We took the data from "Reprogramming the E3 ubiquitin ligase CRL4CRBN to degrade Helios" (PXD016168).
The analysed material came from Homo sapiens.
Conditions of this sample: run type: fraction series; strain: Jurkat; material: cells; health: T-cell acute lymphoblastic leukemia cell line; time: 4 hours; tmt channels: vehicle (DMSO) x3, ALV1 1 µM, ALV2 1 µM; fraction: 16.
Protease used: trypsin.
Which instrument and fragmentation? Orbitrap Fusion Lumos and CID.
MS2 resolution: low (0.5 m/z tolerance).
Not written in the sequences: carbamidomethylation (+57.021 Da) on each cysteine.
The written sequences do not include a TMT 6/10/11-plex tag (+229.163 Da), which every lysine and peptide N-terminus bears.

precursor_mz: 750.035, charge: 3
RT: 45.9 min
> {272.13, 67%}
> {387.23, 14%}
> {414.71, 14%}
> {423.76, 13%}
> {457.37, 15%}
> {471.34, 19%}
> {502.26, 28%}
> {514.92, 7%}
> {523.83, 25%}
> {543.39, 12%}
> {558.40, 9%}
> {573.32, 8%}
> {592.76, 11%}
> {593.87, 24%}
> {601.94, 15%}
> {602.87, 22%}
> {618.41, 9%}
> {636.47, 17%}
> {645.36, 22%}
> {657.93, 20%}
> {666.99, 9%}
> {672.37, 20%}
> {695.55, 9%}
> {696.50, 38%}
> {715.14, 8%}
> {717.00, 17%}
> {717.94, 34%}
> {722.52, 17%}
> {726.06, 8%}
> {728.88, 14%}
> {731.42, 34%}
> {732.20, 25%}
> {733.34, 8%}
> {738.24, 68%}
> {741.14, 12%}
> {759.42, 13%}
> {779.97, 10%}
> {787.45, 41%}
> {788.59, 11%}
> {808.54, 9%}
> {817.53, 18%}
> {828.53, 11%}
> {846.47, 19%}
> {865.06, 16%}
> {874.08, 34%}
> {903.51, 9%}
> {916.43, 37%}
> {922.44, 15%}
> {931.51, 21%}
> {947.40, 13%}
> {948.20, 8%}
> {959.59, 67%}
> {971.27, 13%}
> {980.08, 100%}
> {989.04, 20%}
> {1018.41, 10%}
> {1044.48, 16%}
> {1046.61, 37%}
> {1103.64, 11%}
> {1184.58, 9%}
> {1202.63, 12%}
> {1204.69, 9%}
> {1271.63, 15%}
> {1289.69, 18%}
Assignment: QVTSNSLSGTQEDGLDDPR
Confidence in the match: high
Explained intensity: 68% | Bonds covered: 15 of 18 | Measured neutral mass: 2247.083 Da
Annotation: y_2 +PR = 272.13, y_3 +D = 387.23, y_4 +D = 502.26, y_6 +GL = 672.37, y_7 +D = 787.45, y_8 +E = 916.43, y_9 +Q = 1044.48, y_10 2+ +T = 573.32, y_11 +G = 1202.63, y_11 2+ = 601.94, y_12 +S = 1289.69, b_2 +QV = 457.37, b_3 +T = 558.40, b_5 +SN = 759.42, b_6 +S = 846.47, b_7 +L = 959.59, b_8 +S = 1046.61, b_9 +G = 1103.64, b_10 +T = 1204.69, b_10 2+ = 602.87, b_11 2+ +Q = 666.99, b_12 2+ +E = 731.42, b_14 2+ +DG = 817.53, b_15 2+ +L = 874.08, b_16 2+ +D = 931.51, b_17 2+ +D = 989.04, y_11-H2O = 1184.58, y_12-H2O = 1271.63, y_12-H2O 2+ = 636.47, b_6-H2O = 828.53, b_9-H2O 2+ = 543.39, b_11-H2O 2+ = 657.93, b_12-H2O 2+ = 722.52, b_13-H2O 2+ = 779.97, b_14-H2O 2+ = 808.54, b_15-H2O 2+ = 865.06, b_16-H2O 2+ = 922.44, b_17-H2O 2+ = 980.08, b_4 or y_12 2+ = 645.36, y_7 M+1 = 788.59